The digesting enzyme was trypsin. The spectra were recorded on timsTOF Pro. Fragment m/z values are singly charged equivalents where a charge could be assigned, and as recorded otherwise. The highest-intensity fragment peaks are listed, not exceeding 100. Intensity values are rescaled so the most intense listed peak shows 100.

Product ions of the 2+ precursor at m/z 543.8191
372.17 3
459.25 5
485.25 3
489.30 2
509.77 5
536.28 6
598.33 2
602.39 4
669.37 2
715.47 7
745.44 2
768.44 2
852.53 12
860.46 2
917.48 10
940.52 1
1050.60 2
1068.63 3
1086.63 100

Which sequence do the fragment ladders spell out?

The precursor's neutral mass is 1085.624 Da, given m/z 543.8191 and charge 2+.

y ions in order from the C-terminus, measured from water plus a proton (19.018):
y? 489.30: +470.28 = an unassigned stretch
y? 602.39: +113.09 = L/I
y? 715.47: +113.08 = L/I
y? 852.53: +137.06 = H
From the final y ion to the full peptide (MH+): 234.10 = perhaps A + Y, or F + S, or H + P (order unknown)

b series from the N-terminal end, starting value H+ (1.007):
b? 372.17: +371.16 = an unassigned stretch
b? 485.25: +113.08 = L/I
b? 598.33: +113.08 = L/I
b? 669.37: +71.04 = A
b? 768.44: +99.07 = V
b? 940.52: +172.08 = perhaps A + T (order unknown)
How far from the last b ion to MH+ minus water? 128.10 = K

Putting the steps together: <234.10>HLLAV<172.08>K. This is not a full sequence. Mass does not tell L from I, so L stands for either.

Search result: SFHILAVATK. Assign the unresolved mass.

Gap 234.10 -> SF (234.100)
Gap 172.08 -> AT (172.085)
Total: 1085.623 Da calculated, 1085.624 Da from the precursor.

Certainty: 0.99
Peaks accounted for:
1086.63: parent
852.53: y8
715.47: y7
602.39: y6
372.17: b3
485.25: b4
489.30: y5
598.33: b5
669.37: b6
768.44: b7
940.52: b9